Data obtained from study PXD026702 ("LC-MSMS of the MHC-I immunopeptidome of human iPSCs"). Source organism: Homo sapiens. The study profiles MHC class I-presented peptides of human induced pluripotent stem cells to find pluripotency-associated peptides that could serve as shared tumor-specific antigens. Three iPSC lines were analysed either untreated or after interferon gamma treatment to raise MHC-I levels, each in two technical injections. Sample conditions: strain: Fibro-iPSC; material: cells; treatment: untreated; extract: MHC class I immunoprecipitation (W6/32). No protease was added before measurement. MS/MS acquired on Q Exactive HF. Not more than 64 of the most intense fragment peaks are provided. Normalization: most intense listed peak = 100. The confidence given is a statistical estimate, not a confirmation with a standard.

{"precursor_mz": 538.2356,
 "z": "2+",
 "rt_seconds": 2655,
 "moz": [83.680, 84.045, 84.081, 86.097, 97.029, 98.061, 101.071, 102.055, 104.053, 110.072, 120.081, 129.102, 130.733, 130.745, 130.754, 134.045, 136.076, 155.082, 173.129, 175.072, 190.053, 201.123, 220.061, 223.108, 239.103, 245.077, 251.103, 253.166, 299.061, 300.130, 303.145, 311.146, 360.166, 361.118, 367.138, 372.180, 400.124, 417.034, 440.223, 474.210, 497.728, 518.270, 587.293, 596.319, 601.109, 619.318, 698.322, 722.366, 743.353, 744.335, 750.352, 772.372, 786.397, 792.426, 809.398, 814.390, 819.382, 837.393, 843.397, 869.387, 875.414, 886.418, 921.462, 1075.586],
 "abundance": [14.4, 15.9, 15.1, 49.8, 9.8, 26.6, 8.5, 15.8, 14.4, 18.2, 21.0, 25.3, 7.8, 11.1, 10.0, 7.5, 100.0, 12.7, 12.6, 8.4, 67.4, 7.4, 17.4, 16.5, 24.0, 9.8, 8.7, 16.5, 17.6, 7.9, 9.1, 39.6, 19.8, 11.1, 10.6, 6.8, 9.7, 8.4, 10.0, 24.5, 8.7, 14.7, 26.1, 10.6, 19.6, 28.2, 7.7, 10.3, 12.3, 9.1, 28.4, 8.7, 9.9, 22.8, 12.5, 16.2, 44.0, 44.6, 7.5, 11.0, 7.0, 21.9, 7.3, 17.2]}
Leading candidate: [+42.0106]-M[+15.9949]NGQLNGFH
Match probability: 99%
Modifications: acetylation on the N-terminus and oxidation on M1 | Error: +1.3 ppm | Cleavages seen: 7 of 8 | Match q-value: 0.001 | Protein: S-adenosylmethionine synthase isoform type-2 (MAT2A, P31153) | Residues: 1-9 | Protein's organism: Homo sapiens | Neutral mass: 1074.457 Da
Labelled peaks: imm Q-NH3 84.045; imm L/I 86.097; imm Q 101.071; imm M 104.053; imm H 110.072; imm F 120.081; b1+ 190.053; int(NGQ) 300.130; y2+ 303.145; y3+ 360.166; b3+ 361.118; y4+ 474.210; y5+ 587.293; y6-NH3+ 698.322; y7+ 772.372; y8-NH3+ 869.387; y8+ 886.418